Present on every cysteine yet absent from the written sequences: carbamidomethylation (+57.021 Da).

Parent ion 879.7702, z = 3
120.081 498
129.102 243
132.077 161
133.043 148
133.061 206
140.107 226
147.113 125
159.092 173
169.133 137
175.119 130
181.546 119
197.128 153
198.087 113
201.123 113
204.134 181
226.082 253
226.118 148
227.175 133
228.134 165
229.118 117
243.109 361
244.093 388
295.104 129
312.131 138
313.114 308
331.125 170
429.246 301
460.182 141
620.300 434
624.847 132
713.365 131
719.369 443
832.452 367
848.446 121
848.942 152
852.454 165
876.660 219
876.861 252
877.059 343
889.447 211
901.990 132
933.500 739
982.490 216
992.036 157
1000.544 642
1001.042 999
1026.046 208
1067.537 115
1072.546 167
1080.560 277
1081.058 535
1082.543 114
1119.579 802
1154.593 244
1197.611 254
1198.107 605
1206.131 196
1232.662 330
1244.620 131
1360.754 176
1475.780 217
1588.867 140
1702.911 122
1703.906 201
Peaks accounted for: 120.081 = imm(F) | 133.043 = imm(C(cam)) | 159.092 = imm(W) | 175.119 = y(1) | 201.123 = int. TV | 226.082 = b(2)-NH3 | 229.118 = int. N[+0.9840]L | 243.109 = b(2) | 312.131 = b(3)-H2O | 313.114 = b(3)-NH3 | 460.182 = b(4)-NH3 | 620.300 = y(5) | 719.369 = y(6) | 832.452 = y(7) | 852.454 = y(14)^2 | 901.990 = y(15)^2 | 933.500 = y(8) | 992.036 = y(17)-H2O^2 | 1001.042 = y(17)^2 | 1072.546 = y(18)-NH3^2 | 1081.058 = y(18)^2 | 1119.579 = y(9) | 1154.593 = y(19)^2 | 1198.107 = y(20)^2 | 1232.662 = y(10) | 1360.754 = y(11) | 1475.780 = y(12) | 1588.867 = y(13) | 1703.906 = y(14)
First choice: NQSFCPTVN[+0.9840]LDKLWTLVSEQTR (0.98)
Mods: deamidation on N9 | Theoretical neutral mass: 2636.2905 Da | Share of listed intensity explained: 57% | Bond coverage: 16 of 21 | Organism: Homo sapiens | Measured neutral mass: 2636.289 Da

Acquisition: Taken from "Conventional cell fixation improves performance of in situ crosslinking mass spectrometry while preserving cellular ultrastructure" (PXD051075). The study covers Escherichia coli and Homo sapiens. Sample conditions: strain: A549; material: cells; treatment: no fixation; dose: 1 mM labeling reagent; time: 30 min labeling; medium: Ham's F-12K with 10% FBS. Digestion was done with trypsin. Tandem mass spectra were obtained on Orbitrap Eclipse by means of HCD fragmentation.